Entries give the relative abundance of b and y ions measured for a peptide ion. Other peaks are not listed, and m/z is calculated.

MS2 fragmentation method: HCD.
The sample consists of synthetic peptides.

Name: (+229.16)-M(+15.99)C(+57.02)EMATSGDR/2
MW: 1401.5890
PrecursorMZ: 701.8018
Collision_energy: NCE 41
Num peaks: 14
175.119 100 y1
290.146 2 y2
347.167 9 y3
377.206 3 b1
434.199 13 y4
535.247 10 y5
606.284 15 y6
666.279 9 b3
737.325 36 y7
797.319 7 b4
866.367 43 y8
868.356 5 b5
969.404 2 b6
1026.398 39 y9

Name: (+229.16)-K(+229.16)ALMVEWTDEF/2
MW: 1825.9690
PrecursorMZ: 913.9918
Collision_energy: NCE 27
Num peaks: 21
166.086 1 y1
295.129 3 y2
410.156 2 y3
501.333 17 b5(2+)
511.203 4 y4
565.854 52 b6(2+)
587.428 6 b1
658.465 2 b2
658.894 34 b7(2+)
697.283 6 y5
709.418 38 b8(2+)
766.931 100 b9(2+)
771.549 6 b3
826.325 2 y6
831.452 90 b10(2+)
902.590 9 b4
1001.658 11 b5
1130.701 19 b6
1316.780 5 b7
1417.828 1 b8
1532.855 2 b9

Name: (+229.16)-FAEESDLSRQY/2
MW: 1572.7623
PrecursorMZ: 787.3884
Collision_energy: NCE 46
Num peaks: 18
182.081 16 y1
310.140 8 y2
377.239 85 b1
448.276 59 b2
466.241 8 y3
553.273 11 y4
577.318 81 b3
599.273 2 y10(2+)
666.357 55 y5
706.361 49 b4
781.384 3 y6
793.393 15 b5
868.416 9 y7
908.420 100 b6
997.458 5 y8
1021.504 4 b7
1108.536 5 b8
1197.538 3 y10

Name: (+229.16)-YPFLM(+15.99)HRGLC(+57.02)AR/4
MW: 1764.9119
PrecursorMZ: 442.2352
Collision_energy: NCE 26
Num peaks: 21
175.119 6 y1
290.489 5 y7(3+)
339.501 6 y8(3+)
366.700 10 y6(2+)
377.195 13 y9(3+)
393.234 100 b1
397.550 2 b7(3+)
406.187 4 y3
416.557 1 b8(3+)
435.230 61 y7(2+)
454.251 2 b9(3+)
458.569 5 y11(3+)
490.286 11 b2
508.747 96 y8(2+)
565.289 78 y9(2+)
576.292 5 y5
637.355 79 b3
638.824 14 y10(2+)
687.350 2 y11(2+)
750.439 14 b4
897.474 2 b5

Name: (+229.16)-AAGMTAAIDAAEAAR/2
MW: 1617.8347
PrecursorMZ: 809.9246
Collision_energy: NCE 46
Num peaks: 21
175.119 83 y1
246.156 11 y2
301.207 63 b1
317.193 47 y3
372.244 33 b2
429.266 48 b3
446.236 7 y4
517.273 10 y5
560.306 33 b4
588.310 100 y6
661.354 33 b5
703.337 7 y7
732.391 48 b6
803.428 44 b7
816.421 3 y8
887.458 4 y9
916.512 3 b8
958.495 5 y10
1031.539 11 b9
1059.543 3 y11
1102.576 2 b10

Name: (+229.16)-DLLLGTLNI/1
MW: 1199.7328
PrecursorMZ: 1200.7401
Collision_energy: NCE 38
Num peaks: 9
246.145 2 y2
345.197 81 b1
458.281 100 b2
571.365 99 b3
684.449 31 b4
741.471 26 b5
842.518 14 b6
955.603 3 b7
1069.646 2 b8

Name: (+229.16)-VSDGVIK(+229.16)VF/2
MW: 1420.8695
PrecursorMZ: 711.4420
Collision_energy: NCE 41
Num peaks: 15
166.086 2 y1
329.239 37 b1
416.271 14 b2
531.298 100 b3
579.368 53 b7(2+)
588.319 54 b4
622.413 44 y3
628.903 14 b8(2+)
687.387 86 b5
735.497 31 y4
800.472 49 b6
834.565 6 y5
891.586 46 y6
1006.613 8 y7
1093.646 30 y8

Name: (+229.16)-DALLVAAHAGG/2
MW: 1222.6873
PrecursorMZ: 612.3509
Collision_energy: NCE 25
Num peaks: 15
204.098 1 y3
341.157 24 y4
345.197 2 b1
412.194 6 y5
416.234 1 b2
483.231 6 y6
510.806 92 b8(2+)
529.318 4 b3
546.324 100 b9(2+)
574.835 26 b10(2+)
582.299 2 y7
642.402 8 b4
741.471 9 b5
812.508 11 b6
883.545 30 b7

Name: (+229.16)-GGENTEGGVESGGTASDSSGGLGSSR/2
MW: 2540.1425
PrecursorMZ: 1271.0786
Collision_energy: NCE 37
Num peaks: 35
175.119 12 y1
262.151 5 y2
287.192 9 b1
344.213 5 b2
349.183 4 y3
406.204 11 y4
473.256 23 b3
519.289 4 y5
576.310 5 y6
587.299 20 b4
633.331 9 y7
688.346 14 b5
720.363 7 y8
807.396 100 y9
817.389 36 b6
874.410 12 b7
922.422 5 y10
931.432 20 b8
1009.454 9 y11
1030.500 18 b9
1080.492 5 y12
1159.543 20 b10
1181.539 4 y13
1238.561 5 y14
1246.575 5 b11
1295.582 7 y15
1303.596 4 b12
1360.618 4 b13
1382.614 12 y16
1461.666 4 b14
1511.657 7 y17
1532.703 2 b15
1610.725 2 y18
1724.768 7 y20
1734.762 7 b17

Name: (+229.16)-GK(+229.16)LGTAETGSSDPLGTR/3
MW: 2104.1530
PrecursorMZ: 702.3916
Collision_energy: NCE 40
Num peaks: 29
175.119 13 y1
276.167 1 y2
287.192 2 b1
322.728 2 b2(2+)
333.188 3 y3
379.270 2 b3(2+)
407.781 4 b4(2+)
446.272 1 y4
458.305 7 b5(2+)
493.824 7 b6(2+)
543.325 100 y5
558.345 16 b7(2+)
608.869 5 b8(2+)
637.379 7 b9(2+)
644.450 2 b2
680.895 4 b10(2+)
724.411 2 b11(2+)
781.925 22 b12(2+)
814.555 1 b4
889.437 4 y9
915.603 1 b5
966.028 1 b16(2+)
986.640 1 b6
990.485 4 y10
1115.682 2 b7
1119.528 2 y11
1190.565 2 y12
1348.634 1 y14
1461.718 1 y15